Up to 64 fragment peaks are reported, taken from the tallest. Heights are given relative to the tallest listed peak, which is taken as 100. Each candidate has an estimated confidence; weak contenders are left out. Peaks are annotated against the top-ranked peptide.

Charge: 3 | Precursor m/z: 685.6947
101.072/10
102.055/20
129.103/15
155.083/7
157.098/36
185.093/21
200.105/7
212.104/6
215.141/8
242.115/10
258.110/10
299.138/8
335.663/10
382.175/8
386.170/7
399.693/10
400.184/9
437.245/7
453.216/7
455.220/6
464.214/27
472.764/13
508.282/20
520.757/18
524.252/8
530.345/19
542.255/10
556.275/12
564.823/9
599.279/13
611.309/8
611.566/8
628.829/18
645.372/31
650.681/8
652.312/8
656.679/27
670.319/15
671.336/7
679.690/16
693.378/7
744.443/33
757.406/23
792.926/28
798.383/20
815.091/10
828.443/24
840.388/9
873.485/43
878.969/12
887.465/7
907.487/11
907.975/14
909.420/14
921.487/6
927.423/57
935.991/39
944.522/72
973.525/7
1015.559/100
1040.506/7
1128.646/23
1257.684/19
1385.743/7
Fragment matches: y4 (530.345), y5 (645.372), y6 (744.443), y7 (873.485), y7^2 (437.245), y8 (944.522), y8^2 (472.764), y9 (1015.559), y9^2 (508.282), y10 (1128.646), y10^2 (564.823), y11 (1257.684), y12 (1385.743), y12^2 (693.378), y14^2 (757.406), y15^2 (792.926), y16^2 (828.443), y17^2 (878.969), y18^2 (907.487), y19^2 (935.991), y20^3 (656.679), b2 (185.093), b3 (242.115), b4 (299.138), b5 (400.184), b7 (542.255), b8 (599.279), b9 (670.319), b10 (798.383), b11 (927.423), b12 (1040.506), y1-18 (129.103), b5-18 (382.175), b6-18 (453.216), b7-18 (524.252), b9-18 (652.312), b11-18 (909.420), a2 (157.098), parent-18^3 (679.690), internal PG (155.083), internal AQ (200.105), internal PGG (212.104), internal QE (258.110), internal GAQE (386.170), imm. Q (101.072), imm. E (102.055)
Leading candidate: SPGGTAAGAQEIAAEVDNLRK
How sure: favoured, 80%
Alternatives: PSGGTAAGAQEIAAEVDNLRK (outside chance, 10%)
These differ by one swap of neighbours.
Observed mass: 2054.062 Da

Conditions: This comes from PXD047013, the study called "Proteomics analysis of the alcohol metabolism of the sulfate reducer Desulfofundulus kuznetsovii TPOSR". Source species: Desulfofundulus sp. TPOSR. Recorded for this sample: strain: TPOSR (DSM 110707); genome: GCF_011393055.1; material: cells; treatment: methanol (20 mM) as electron donor; time: mid-exponential phase. Digestion protease: trypsin. Which instrument and fragmentation? Orbitrap Exploris 480 and HCD.